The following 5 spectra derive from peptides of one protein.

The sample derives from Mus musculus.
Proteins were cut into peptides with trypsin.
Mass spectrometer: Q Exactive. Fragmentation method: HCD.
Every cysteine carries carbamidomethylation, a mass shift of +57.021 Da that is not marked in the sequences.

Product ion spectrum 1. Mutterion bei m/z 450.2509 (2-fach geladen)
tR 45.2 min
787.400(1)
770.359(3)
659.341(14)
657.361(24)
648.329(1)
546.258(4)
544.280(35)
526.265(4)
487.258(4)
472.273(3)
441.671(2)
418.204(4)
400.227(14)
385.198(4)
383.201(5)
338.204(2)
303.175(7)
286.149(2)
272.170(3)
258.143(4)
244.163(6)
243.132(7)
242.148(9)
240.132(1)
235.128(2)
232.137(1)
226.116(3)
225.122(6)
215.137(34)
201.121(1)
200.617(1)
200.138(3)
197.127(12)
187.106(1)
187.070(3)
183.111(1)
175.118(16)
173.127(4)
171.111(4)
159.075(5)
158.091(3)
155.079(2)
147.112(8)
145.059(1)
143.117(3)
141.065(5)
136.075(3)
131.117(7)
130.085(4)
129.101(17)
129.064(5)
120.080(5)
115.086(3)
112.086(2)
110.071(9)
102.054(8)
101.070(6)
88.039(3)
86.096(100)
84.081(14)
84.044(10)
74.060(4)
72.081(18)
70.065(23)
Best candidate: EILGSPQR, 99%
Identified fragments:
immonium P 70.065
immonium E-18 84.044
immonium L/I 86.096
immonium Q 101.070
a1 102.054
immonium R-17 112.086
internal LG-28 143.117
internal GS 145.059
y1-17 158.091
internal LG 171.111
y1 175.118
a2 215.137
b2-18 225.122
internal PQ 226.116
y4-18^2 235.128
internal LGS-18 240.132
b2 243.132
internal LGS 258.143
y2-17 286.149
y2 303.175
b3-18 338.204
y3-17 383.201
y3 400.227
y4 487.258
y5-18 526.265
y5 544.280
y6 657.361

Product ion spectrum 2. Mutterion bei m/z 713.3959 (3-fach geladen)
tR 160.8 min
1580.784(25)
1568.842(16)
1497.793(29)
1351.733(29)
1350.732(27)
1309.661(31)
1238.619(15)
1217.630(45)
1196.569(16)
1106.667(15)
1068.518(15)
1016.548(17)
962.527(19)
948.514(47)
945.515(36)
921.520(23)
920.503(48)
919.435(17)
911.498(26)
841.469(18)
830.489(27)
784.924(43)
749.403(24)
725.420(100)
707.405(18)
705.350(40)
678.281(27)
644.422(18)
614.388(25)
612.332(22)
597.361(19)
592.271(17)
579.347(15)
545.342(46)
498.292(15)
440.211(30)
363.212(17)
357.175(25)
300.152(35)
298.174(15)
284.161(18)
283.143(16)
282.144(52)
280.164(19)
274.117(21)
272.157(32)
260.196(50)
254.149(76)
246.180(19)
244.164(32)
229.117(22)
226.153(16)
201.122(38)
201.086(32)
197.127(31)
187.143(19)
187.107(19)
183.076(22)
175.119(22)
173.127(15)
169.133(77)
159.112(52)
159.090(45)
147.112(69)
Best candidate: LPSLSVQPVSNADWVWLVK, 99%
Identified fragments:
y1 147.112
immonium W 159.090
y2 246.180
b3-18 280.164
internal PVS 284.161
b3 298.174
b5 498.292
y4 545.342
b6-18 579.347
b6 597.361
internal PSLSVQ 612.332
b7-18 707.405
b7 725.420
y6 830.489
y7 945.515
y8 1016.548
y10 1217.630

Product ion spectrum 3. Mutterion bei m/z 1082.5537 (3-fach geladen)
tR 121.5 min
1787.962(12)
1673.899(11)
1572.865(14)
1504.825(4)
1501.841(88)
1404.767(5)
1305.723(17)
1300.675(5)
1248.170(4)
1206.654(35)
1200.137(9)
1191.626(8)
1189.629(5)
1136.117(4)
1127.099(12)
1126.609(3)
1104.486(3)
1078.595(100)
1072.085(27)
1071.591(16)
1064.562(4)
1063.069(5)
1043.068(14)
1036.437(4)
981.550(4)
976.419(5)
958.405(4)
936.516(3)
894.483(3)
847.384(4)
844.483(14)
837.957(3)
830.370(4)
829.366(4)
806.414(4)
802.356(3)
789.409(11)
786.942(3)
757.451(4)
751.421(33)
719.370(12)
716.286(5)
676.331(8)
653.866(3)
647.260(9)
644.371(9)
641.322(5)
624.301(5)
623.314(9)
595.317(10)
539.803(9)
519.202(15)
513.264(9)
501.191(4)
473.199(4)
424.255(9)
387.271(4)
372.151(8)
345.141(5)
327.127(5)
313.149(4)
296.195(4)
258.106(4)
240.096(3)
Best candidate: SSSQEQSLEQGPSLNTAPVVQPHSIQELVR, 99%
Identified fragments:
internal QE-18 240.096
internal QE 258.106
internal PVV 296.195
internal SQE-18 327.127
internal SQE 345.141
b4-18 372.151
y3 387.271
internal PVVQ 424.255
internal SQEQ 473.199
b5-18 501.191
internal PSLNT 513.264
b5 519.202
y9^2 539.803
y10-17^2 595.317
y5 644.371
b6 647.260
b7-18 716.286
y13^2 751.421
y6 757.451
y14^2 786.942
b8-18 829.366
b8-18 isotope 830.370
y7 844.483
b8 847.384
y16^2 894.483
b9-18 958.405
b9 976.419
y8 981.550
y19^2 1043.068
y20-17^2 1063.069
y20^2 1071.591
y20^2 isotope 1072.085
y9 1078.595
b10 1104.486
y21-18^2 1126.609
y21-17^2 1127.099
y10-17 1189.629
y22-17^2 1191.626
y22^2 1200.137
y10 1206.654
y23-17^2 1248.170
y11 1305.723
y13 1501.841
y14 1572.865
y16 1787.962

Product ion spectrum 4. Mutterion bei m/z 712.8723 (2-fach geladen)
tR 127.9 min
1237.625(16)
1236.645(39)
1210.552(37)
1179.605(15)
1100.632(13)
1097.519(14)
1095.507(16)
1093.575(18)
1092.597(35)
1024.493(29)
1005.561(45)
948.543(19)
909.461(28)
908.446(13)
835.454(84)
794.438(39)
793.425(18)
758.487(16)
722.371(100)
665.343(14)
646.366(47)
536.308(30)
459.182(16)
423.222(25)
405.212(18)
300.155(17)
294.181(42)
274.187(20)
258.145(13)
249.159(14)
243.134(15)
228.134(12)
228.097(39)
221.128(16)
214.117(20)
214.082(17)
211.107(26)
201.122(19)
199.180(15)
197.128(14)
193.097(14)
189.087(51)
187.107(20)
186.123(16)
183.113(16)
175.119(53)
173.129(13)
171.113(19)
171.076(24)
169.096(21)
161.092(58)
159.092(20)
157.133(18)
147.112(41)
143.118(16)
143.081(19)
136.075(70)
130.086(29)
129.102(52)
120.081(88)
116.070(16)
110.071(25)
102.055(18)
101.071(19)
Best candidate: TSGSSGLLGEIEFK, 90%
Identified fragments:
immonium E 102.055
immonium F 120.081
y1-18 129.102
y1-17 130.086
internal GL-28 143.118
y1 147.112
a2 161.092
b2-18 171.076
internal GL 171.113
b2 189.087
b3-18 228.097
internal EI 243.134
internal SGL 258.145
y2 294.181
internal LGE 300.155
y3-18 405.212
y3 423.222
b6-18 459.182
y4 536.308
y5 665.343
y6 722.371
y7 835.454
y8 948.543
y9 1005.561
y10 1092.597
y12 1236.645

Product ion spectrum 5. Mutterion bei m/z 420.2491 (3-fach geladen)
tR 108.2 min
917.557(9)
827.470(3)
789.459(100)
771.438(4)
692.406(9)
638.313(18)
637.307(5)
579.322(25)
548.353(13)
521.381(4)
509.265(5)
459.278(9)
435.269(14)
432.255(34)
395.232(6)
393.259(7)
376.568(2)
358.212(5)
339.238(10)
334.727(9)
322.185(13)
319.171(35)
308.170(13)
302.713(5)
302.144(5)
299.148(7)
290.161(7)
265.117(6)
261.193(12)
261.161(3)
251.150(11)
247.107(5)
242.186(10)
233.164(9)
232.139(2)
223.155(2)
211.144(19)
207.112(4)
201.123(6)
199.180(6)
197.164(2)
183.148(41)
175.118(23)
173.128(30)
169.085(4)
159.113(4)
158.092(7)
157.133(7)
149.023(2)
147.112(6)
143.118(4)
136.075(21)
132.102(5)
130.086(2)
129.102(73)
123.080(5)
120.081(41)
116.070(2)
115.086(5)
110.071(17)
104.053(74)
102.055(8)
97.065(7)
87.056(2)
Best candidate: MPLKPIFLSGR, 99%
Identified fragments:
immonium M 104.053
immonium F 120.081
y1-17 158.092
internal LS-28 173.128
y1 175.118
internal PL-28 183.148
internal LS 201.123
internal PL 211.144
y2 232.139
internal LK 242.186
y5^2 290.161
y3-17 302.144
y3 319.171
internal PLK 339.238
internal PIF 358.212
y10^3 376.568
y7^2 395.232
y4 432.255
y8^2 459.278
y5 579.322
y6 692.406
y7 789.459
y8 917.557

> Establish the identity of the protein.
Brefeldin A-inhibited guanine nucleotide-exchange protein 3 (Arfgef3, Q3UGY8).